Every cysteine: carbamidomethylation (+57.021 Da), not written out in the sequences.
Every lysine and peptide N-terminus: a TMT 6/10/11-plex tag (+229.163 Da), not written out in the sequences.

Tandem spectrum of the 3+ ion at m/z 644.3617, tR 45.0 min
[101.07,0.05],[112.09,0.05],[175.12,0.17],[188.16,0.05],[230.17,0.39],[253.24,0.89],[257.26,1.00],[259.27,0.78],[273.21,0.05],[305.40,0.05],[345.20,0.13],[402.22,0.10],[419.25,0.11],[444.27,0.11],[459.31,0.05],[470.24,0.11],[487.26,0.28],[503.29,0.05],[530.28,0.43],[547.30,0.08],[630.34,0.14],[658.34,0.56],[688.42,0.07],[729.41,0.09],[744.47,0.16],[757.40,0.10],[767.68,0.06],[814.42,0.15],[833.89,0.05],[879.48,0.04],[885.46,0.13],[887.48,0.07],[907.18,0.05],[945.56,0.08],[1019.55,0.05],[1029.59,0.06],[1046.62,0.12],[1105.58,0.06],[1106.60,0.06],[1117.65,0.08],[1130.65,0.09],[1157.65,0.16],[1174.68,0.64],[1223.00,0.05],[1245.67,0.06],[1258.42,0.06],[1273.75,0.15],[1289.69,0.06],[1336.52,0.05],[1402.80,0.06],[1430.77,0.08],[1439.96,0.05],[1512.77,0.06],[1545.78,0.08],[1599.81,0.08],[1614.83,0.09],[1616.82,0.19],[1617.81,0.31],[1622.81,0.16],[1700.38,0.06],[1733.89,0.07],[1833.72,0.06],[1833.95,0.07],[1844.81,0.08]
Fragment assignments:
mz,ion
175.12,y1 +R
487.26,y4 +PTN
945.56,y6 +TK
1046.62,y7 +T
1117.65,y8 +A
1174.68,y9 +G
1273.75,y10 +V
345.20,b1 +D
402.22,b2 +G
530.28,b3 +Q
658.34,b4 +Q
757.40,b5 +V
814.42,b6 +G
885.46,b7 +A
470.24,y4-NH3
1029.59,y7-NH3
1157.65,y9-NH3
630.34,a4
729.41,a5
101.07,imm Q
112.09,imm R-NH3
230.17,cleaved tag
Peptide candidates:
* DGQQVGATTKPTNR - 99%
Elemental formula: C75[13C]8H141N23[15N]2O27; Precursor error: -0.3 ppm; Share of listed intensity explained: 42%; Bond coverage: 10 of 13; Residues the ladder does not order: T9-K10, P11-N13

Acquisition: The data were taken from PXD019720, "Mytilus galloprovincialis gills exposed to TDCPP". The sample originates from Mytilus galloprovincialis. The sample: run type: fraction series; material: gills; mixed conditions: control, solvent control (acetone) and TDCPP 10 µg/L at 7 and 28 days; extract: high pH reversed-phase peptide fraction; fraction: fraction 5. The peptides come from proteins digested with trypsin. Acquisition was done on LTQ Orbitrap Elite.